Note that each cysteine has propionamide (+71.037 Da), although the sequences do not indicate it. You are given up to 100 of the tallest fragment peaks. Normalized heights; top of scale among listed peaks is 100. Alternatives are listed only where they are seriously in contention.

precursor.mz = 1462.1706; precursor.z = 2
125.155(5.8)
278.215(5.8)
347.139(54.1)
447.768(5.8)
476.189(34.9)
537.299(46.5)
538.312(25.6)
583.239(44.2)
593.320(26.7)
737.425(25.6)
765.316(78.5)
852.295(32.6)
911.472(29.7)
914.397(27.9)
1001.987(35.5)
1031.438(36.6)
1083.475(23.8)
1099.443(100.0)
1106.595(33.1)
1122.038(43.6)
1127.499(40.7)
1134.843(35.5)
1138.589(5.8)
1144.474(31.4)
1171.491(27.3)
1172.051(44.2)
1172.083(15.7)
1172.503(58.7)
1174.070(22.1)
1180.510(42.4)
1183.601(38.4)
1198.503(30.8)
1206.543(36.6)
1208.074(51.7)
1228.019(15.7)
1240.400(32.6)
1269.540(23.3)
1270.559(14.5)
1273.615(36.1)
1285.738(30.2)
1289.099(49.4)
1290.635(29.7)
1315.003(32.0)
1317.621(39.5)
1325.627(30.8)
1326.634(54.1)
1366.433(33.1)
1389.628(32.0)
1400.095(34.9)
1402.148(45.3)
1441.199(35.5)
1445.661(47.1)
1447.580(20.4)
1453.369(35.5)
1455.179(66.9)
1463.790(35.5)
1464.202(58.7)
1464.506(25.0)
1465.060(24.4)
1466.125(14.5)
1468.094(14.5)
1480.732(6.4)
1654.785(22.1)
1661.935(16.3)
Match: TCAYAPSGNYVACGGLDNICSIYNLK
Probability: 90%
Modifications: only the fixed ones | Theoretical neutral mass: 2922.3350 Da | Bond coverage: 11 of 25 | Stretches of unproven order: T1-A3, Y4-A5, P6-S7, G8-Y10, G14-D17, N18-I19, S21-I22, Y23-K26
Fragment annotation:
- b10, 1099.44
- b7, 765.32
- b3, 347.14
- y23++, 1289.10
- y4, 537.30
- y21++, 1172.05
- b11-H2O, 1180.51
- b11, 1198.50
- y7, 911.47
- y6, 737.43
- b12, 1269.54
- y14, 1654.79
- y13, 1480.73
- y9, 1138.59

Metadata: The sample is from Homo sapiens. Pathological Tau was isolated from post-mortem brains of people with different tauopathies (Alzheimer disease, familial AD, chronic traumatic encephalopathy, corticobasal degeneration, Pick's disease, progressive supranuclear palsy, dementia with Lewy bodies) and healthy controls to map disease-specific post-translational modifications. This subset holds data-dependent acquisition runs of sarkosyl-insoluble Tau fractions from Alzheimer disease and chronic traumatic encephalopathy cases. Proteolysis: trypsin. MS used: timsTOF Pro.